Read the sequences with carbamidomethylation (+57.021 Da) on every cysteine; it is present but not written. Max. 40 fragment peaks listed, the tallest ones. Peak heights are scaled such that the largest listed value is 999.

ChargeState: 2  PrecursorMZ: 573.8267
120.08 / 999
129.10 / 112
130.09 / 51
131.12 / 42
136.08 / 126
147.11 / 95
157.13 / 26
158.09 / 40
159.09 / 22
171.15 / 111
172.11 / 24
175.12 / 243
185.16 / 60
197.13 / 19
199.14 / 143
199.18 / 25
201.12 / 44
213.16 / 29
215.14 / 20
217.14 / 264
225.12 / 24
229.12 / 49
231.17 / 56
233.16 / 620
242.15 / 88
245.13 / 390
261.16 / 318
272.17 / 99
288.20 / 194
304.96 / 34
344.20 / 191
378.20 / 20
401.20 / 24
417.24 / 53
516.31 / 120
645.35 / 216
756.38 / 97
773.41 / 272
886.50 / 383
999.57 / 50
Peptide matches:
* FLLQEVELR - secure, 99%
Modified residues: none
Theoretical neutral mass: 1145.6445 Da
Precursor mass error: -4.9 ppm
Matched intensity: 66%
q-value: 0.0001
Source protein: Zinc finger CCCH-type antiviral protein 1-like (Zc3hav1l, Q8BFR1)
Residues: 49-57
Precursor neutral mass: 1145.639 Da
Residues whose order the peaks leave open: none
Matched peaks: 175.12 [y1 +R] | 288.20 [y2 +L] | 417.24 [y3 +E] | 516.31 [y4 +V] | 645.35 [y5 +E] | 773.41 [y6 +Q] | 886.50 [y7 +L] | 999.57 [y8 +L] | 261.16 [b2 +FL] | 158.09 [y1-17] | 756.38 [y6-17] | 378.20 [y6-18^2+] | 233.16 [a2] | 201.12 [internal EV-28] | 229.12 [internal EV] | 242.15 [internal LQ] | 120.08 [immonium F]

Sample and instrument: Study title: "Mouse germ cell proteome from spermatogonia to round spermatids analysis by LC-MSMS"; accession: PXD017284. The sample is from Mus musculus. Recorded for this sample: material: male germ cells; fraction: fraction 3. Protein cleavage by trypsin. Instrument and fragmentation method: Q Exactive HF, HCD.